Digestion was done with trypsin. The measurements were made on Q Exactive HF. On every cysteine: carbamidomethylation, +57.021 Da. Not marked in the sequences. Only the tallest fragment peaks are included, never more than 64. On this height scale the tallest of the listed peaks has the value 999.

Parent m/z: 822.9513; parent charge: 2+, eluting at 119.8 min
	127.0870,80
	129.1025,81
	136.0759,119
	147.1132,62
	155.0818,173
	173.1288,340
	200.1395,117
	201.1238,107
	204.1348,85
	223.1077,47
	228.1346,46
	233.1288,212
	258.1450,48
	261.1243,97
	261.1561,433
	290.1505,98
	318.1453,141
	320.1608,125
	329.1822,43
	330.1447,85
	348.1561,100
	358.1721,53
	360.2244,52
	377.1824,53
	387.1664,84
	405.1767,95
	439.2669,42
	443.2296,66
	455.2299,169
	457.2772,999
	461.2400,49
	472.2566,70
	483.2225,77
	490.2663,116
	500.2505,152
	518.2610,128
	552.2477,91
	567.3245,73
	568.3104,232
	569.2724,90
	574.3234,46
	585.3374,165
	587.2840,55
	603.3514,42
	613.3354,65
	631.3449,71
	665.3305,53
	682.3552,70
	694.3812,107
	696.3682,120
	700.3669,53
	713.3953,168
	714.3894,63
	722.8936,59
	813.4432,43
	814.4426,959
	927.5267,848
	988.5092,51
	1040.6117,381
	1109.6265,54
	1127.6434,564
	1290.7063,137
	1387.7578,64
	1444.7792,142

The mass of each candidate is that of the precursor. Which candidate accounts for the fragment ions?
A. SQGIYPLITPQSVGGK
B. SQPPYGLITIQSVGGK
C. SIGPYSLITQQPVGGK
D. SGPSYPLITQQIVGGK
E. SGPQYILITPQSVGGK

The peptide is SIGPYSLITQQPVGGK (C).

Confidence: 99%
Explained peaks: 127.0870 = internal GP-CO; 129.1025 = y1-H2O; 136.0759 = imm. Y; 147.1132 = y1; 155.0818 = internal GP; 173.1288 = a2; 201.1238 = b2; 204.1348 = y2; 233.1288 = internal PY-CO; 258.1450 = b3; 261.1243 = internal PY; 261.1561 = y3; 318.1453 = internal GPY; 330.1447 = internal PYS-H2O; 348.1561 = internal PYS; 358.1721 = internal TQQ; 360.2244 = y4; 405.1767 = internal GPYS; 457.2772 = y5; 461.2400 = internal PYSL; 490.2663 = a5; 500.2505 = b5-H2O; 518.2610 = b5; 568.3104 = y6-NH3; 574.3234 = internal PYSLI; 585.3374 = y6; 587.2840 = b6-H2O; 694.3812 = y13^2; 696.3682 = y7-NH3; 700.3669 = b7-H2O; 713.3953 = y7; 722.8936 = y14^2; 814.4426 = y8; 927.5267 = y9; 1040.6117 = y10; 1109.6265 = y11-H2O; 1127.6434 = y11; 1290.7063 = y12; 1387.7578 = y13; 1444.7792 = y14